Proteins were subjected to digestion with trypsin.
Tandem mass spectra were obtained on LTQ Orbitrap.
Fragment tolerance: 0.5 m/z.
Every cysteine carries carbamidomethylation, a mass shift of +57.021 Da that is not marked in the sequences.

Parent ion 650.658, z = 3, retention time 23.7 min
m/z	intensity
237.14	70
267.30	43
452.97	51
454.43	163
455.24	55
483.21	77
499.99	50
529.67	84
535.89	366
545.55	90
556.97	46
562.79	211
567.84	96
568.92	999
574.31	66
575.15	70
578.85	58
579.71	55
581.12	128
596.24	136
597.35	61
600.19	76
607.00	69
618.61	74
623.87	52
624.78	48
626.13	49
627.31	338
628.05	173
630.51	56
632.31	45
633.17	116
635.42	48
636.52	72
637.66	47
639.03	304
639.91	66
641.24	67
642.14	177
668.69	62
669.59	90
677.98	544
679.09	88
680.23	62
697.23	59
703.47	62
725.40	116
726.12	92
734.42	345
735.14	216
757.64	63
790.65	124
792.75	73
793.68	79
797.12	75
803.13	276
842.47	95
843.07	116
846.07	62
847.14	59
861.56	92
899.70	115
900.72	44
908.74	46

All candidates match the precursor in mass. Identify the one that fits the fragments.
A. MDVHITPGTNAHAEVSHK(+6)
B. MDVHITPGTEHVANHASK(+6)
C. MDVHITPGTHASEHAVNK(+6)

C, peptide MDVHITPGTHASEHAVNK(+6). Matches (b and y ions) = 12 for A, 12 for B and 21 for C.

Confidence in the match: 0.99
Identified fragments:
- 267.30: y2
- 574.31: y5
- 703.47: y6
- 790.65: y7
- 861.56: y8
- 499.99: y9++
- 578.85: y11++
- 627.31: y12++
- 677.98: y13++
- 734.42: y14++
- 803.13: y15++
- 535.89: y15+++
- 568.92: y16+++
- 483.21: b4
- 596.24: b5
- 545.55: b10++
- 581.12: b11++
- 757.64: b14++
- 842.47: b16++
- 899.70: b17++
- 597.35: b5 isotope